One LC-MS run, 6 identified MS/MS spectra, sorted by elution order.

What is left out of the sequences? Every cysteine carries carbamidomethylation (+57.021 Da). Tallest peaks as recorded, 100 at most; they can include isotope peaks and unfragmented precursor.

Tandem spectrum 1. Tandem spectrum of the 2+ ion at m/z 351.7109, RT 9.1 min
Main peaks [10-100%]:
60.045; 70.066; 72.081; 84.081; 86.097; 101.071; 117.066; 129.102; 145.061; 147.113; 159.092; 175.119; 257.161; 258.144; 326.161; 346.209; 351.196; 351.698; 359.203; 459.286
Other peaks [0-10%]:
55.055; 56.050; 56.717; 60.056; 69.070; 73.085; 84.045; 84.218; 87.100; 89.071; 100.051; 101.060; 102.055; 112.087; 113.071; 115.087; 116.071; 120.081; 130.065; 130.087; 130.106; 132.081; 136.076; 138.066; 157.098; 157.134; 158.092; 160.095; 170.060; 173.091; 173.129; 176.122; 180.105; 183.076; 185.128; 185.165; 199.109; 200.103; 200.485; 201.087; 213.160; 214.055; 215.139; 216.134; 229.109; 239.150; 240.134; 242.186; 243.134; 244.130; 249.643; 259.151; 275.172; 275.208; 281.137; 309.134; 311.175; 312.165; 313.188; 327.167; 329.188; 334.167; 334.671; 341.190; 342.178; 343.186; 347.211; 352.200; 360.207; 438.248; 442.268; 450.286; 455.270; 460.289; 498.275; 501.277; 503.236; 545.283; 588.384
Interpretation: SGVIAQK (good)
Modifications: none
Chemical formula: C30H55N9O10
Explained intensity: 57%
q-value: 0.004
Measured neutral mass: 701.407 Da
Order not fixed by the main ion series: S1-G2
Peak identities:
ion	m/z
a1	60.045
imm(V)	72.081
imm(V) M+1	73.085
imm(Q-NH3)	84.045
imm(K-NH3)	84.081
imm(L/I)	86.097
imm(L/I) M+1	87.100
imm(Q)	101.071
a2	117.066
y1-H2O	129.102
y1-NH3	130.087
y1-H2O M+1	130.106
b2	145.061
y1	147.113
internal-GV	157.098
internal-IA-CO	157.134
internal-IA	185.128
internal-VI-CO	185.165
internal-AQ	200.103
internal-VI	213.160
a3	216.134
b3	244.130
y2-H2O	257.161
y2-NH3	258.144
y2	275.172
internal-IAQ	313.188
y3	346.209
y3 M+1	347.211
y4-NH3	442.268

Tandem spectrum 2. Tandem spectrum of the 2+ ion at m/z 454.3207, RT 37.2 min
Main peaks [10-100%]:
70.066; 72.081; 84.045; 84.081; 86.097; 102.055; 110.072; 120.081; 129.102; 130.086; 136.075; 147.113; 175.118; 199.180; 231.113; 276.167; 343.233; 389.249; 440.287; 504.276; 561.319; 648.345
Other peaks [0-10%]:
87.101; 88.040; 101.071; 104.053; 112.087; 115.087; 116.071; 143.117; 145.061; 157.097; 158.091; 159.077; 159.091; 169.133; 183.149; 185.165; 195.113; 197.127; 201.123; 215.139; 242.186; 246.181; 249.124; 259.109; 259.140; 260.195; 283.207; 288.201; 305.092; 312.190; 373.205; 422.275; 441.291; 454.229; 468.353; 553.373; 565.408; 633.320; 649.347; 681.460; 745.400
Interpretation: LLKLPPVK (firm)
Modifications: none
Chemical formula: C45H82N10O9
Explained intensity: 57%
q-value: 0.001
Source protein: NAD(P)-dependent dehydrogenase, short-chain alcohol dehydrogenase family (SAMN04488557_4139, A0A1I7NWY7)
Location: 196-203
Measured neutral mass: 906.627 Da
Order not fixed by the main ion series: none
Peak identities:
ion	m/z
imm(P)	70.066
imm(V)	72.081
imm(K-NH3)	84.081
imm(L/I)	86.097
imm(L/I) M+1	87.101
y1-H2O	129.102
y1-NH3	130.086
y1	147.113
internal-PV-CO	169.133
internal-PP	195.113
internal-PV	197.127
a2	199.180
internal-LK	242.186
y2	246.181
b5++	283.207
y3	343.233
y4-H2O	422.275
y4	440.287
y4 M+1	441.291
b4	468.353
y5	553.373
b5	565.408
y6	681.460

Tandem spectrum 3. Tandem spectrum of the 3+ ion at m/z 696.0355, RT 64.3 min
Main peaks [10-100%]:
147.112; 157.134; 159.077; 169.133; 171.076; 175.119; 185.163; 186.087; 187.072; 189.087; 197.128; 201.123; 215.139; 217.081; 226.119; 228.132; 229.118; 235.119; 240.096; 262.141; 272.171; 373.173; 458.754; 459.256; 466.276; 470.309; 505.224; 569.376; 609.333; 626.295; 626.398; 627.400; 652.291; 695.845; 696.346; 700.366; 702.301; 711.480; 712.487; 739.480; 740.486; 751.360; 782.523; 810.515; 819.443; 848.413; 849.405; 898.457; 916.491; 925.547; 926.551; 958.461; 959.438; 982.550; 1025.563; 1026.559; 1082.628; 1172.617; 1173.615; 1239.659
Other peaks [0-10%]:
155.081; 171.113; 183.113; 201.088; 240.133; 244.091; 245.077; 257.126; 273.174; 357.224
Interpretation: RLSIVGLADGQQPVFNEDK (firm)
Modifications: none
Chemical formula: C91H148N26O30
Explained intensity: 40%
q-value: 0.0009
Source protein: asparagine synthase (glutamine-hydrolyzing) (SAMN04488557_1160, A0A1I7N325)
Location: 50-68
Measured neutral mass: 2085.085 Da
Order not fixed by the main ion series: R1-S3, G10-Q12, N16-E17
Peak identities:
ion	m/z
y1	147.112
internal-ADG	244.091
y2	262.141
b3	357.224
y3-H2O	373.173
b4	470.309
y4	505.224
b5	569.376
b6	626.398
b6 M+1	627.400
y5	652.291
b7	739.480
b7 M+1	740.486
y6	751.360
a8	782.523
b8	810.515
y7	848.413
b9	925.547
b9 M+1	926.551
y8-H2O	958.461
y8-NH3	959.438

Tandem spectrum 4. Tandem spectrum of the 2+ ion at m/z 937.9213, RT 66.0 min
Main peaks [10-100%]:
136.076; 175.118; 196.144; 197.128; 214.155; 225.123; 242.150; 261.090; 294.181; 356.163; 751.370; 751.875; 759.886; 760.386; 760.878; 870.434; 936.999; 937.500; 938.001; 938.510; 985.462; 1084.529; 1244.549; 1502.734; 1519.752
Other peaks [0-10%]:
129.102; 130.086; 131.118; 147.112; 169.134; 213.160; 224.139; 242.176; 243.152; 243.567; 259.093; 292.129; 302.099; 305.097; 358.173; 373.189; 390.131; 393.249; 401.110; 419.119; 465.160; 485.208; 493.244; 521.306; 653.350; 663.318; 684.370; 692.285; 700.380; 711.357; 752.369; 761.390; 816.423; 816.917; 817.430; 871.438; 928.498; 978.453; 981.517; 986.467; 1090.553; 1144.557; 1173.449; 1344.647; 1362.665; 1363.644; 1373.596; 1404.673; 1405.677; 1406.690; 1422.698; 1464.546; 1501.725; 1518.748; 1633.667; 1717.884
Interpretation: QLMEECVDGEYQVFK (firm)
Modifications: only the fixed ones
Chemical formula: C81H123N19O28S2
Explained intensity: 37%
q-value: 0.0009
Measured neutral mass: 1873.828 Da
Order not fixed by the main ion series: Q1-L2, G9-E10
Peak identities:
ion	m/z
y1-H2O	129.102
y1-NH3	130.086
imm(Y)	136.076
y1	147.112
a2	214.155
b2-H2O	224.139
b2-NH3	225.123
b2	242.150
b2 M+1	243.152
internal-EE	259.093
internal-ME	261.090
internal-YQ	292.129
y2	294.181
internal-DGE	302.099
b3-NH3	356.163
b3	373.189
internal-MEE	390.131
y3	393.249
internal-EEC-H2O	401.110
internal-EEC	419.119
internal-DGEY	465.160
b4-NH3	485.208
y4	521.306
y5	684.370
y7	870.434
y7 M+1	871.438
y8	985.462
y8 M+1	986.467
y9	1084.529
b10-H2O	1173.449
y10	1244.549
y11	1373.596
y13	1633.667

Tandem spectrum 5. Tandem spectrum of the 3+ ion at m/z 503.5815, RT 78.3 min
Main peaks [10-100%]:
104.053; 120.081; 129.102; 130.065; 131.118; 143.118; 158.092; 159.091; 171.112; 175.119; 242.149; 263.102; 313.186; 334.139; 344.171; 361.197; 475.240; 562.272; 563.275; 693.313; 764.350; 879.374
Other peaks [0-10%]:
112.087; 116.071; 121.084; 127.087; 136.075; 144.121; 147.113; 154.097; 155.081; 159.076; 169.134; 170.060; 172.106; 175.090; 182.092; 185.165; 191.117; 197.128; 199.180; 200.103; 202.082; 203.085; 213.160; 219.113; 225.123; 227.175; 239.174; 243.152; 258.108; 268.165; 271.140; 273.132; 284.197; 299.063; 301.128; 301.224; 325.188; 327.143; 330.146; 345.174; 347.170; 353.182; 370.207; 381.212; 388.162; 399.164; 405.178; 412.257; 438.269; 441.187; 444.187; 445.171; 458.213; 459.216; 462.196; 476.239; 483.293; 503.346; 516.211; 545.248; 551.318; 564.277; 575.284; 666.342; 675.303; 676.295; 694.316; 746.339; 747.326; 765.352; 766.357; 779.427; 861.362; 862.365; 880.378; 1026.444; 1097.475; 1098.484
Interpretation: AVIQAFDAMSNWR (firm)
Modifications: none
Chemical formula: C67H101N19O19S
Explained intensity: 78%
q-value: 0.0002
Source protein: Phasin domain-containing protein (HYPDE_24398, N0B943)
Location: 60-72
Measured neutral mass: 1507.723 Da
Order not fixed by the main ion series: A1-V2
Peak identities:
ion	m/z
imm(M)	104.053
imm(R-NH3)	112.087
imm(F)	120.081
imm(F) M+1	121.084
a2	143.118
a2 M+1	144.121
y1-NH3	158.092
imm(W)	159.091
b2	171.112
internal-QA-CO	172.106
internal-AM-CO	175.090
y1	175.119
internal-VI-CO	185.165
internal-AF-CO	191.117
internal-QA	200.103
internal-SN	202.082
internal-AM	203.085
internal-VI	213.160
internal-AF	219.113
internal-IQ	242.149
internal-IQ M+1	243.152
internal-FD	263.102
internal-NW-CO	273.132
b3	284.197
internal-NW	301.128
internal-IQA	313.186
internal-AFD	334.139
y2-NH3	344.171
y2-NH3 M+1	345.174
internal-QAF	347.170
y2	361.197
internal-SNW	388.162
internal-AFDA	405.178
b4	412.257
y3-NH3	458.213
y3-NH3 M+1	459.216
internal-QAFD	462.196
y3	475.240
y3 M+1	476.239
b5	483.293
y4-NH3	545.248
y4	562.272
y4 M+1	563.275
y4 M+2	564.277
y5-H2O	675.303
y5	693.313
y5 M+1	694.316
y6-H2O	746.339
y6-NH3	747.326
y6	764.350
y6 M+1	765.352
y6 M+2	766.357
y7-H2O	861.362
y7-H2O M+1	862.365
y7	879.374
y7 M+1	880.378
y8	1026.444
y9	1097.475
y9 M+1	1098.484

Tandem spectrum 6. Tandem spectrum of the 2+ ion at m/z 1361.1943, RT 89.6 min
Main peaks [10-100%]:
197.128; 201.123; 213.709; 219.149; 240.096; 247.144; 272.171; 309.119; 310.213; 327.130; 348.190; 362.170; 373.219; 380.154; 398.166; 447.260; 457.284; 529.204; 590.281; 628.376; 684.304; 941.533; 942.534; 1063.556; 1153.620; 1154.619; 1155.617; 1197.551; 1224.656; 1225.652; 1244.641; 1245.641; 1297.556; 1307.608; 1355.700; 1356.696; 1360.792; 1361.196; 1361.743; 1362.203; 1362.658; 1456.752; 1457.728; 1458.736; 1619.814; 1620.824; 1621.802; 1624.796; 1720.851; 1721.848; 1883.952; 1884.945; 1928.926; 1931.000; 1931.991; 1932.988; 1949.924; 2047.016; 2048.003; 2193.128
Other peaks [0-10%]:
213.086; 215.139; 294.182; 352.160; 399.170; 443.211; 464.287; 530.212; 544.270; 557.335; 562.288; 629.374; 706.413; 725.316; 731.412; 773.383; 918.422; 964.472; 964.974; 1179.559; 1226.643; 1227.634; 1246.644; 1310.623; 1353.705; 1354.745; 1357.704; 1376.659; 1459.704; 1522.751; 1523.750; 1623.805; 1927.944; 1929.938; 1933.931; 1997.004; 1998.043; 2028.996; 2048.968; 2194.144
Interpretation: [Gln->pyro-Glu]-QQSAMPVIFLTSKDEEIDELFGLK (firm)
Modifications: cyclisation to pyroglutamate on the N-terminus
Chemical formula: C123H193N27O40S
Explained intensity: 24%
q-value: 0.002
Measured neutral mass: 2720.374 Da
Order not fixed by the main ion series: Q1-Q2, P6-V7, F9-L10, S12-K13, D14-E15, E16-D18, E19-L20, F21-K24
Peak identities:
ion	m/z
b2	240.096
b3-H2O	309.119
internal-PVI	310.213
b3	327.130
b4-H2O	380.154
b4	398.166
b4 M+1	399.170
y4-NH3	447.260
y4	464.287
b5	529.204
y6	706.413
b7	725.316
y9	1063.556
y20-H2O++	1153.620
y11	1307.608
y13	1522.751
y13 M+1	1523.750
y14	1623.805
y16	1883.952
y16 M+1	1884.945
y17	1997.004
y19	2193.128
y19 M+1	2194.144

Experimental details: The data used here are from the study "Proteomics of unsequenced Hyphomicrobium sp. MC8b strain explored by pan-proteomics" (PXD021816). The sample was taken from Hyphomicrobium sp. MC8b. The sample: strain: MC8b; material: cells; medium: mineral minimal medium; time: exponential phase; genome: PRJEB40967. Protein cleavage by trypsin. Source instrument: Q Exactive HF.